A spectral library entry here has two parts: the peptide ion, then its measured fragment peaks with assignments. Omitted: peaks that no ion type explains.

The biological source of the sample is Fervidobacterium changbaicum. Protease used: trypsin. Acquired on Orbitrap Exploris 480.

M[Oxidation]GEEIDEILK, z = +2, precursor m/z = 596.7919
129.102 100 y1-H2O
130.086 28 y1-NH3
141.066 11 b2-CH4SO
147.112 53 y1
177.069 13 a2
205.064 49 b2
260.197 25 y2
270.109 17 b3-CH4SO
564.795 19 p-CH4SO(2+)
617.351 27 y5
859.477 18 y7
Reliability: high, 99%

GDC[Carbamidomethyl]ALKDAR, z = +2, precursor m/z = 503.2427
133.043 22 immonium C(cam)
158.093 5 y1-NH3
173.056 12 b2
175.119 23 y1
246.156 100 y2
305.093 6 a3
333.088 12 b3
337.204 6 y6(2+)
361.183 42 y3
404.122 6 b4
417.219 33 y7(2+)
474.732 14 y8(2+)
489.281 21 y4
602.362 21 y5
673.400 37 y6
760.323 5 b7
833.429 9 y7
Reliability: high, 99%

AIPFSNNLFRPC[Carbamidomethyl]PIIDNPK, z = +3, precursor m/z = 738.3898
120.080 30 immonium F
129.102 21 y1-H2O
147.113 10 y1
157.133 68 a2
185.129 13 b2
226.155 9 y2-H2O
244.165 57 y2
341.187 8 y3-NH3
358.208 27 y3
473.231 8 y4
677.017 32 y17(3+)
678.859 19 y11(2+)
792.427 9 y13(2+)
792.923 12 y13(2+) 13C
849.449 22 y14(2+)
884.446 8 y15-NH3(2+)
884.944 11 y15-NH3(2+) 13C
892.961 100 y15(2+)
966.491 58 y16(2+)
1015.020 46 y17(2+)
1053.536 10 y9
Reliability: high, 99%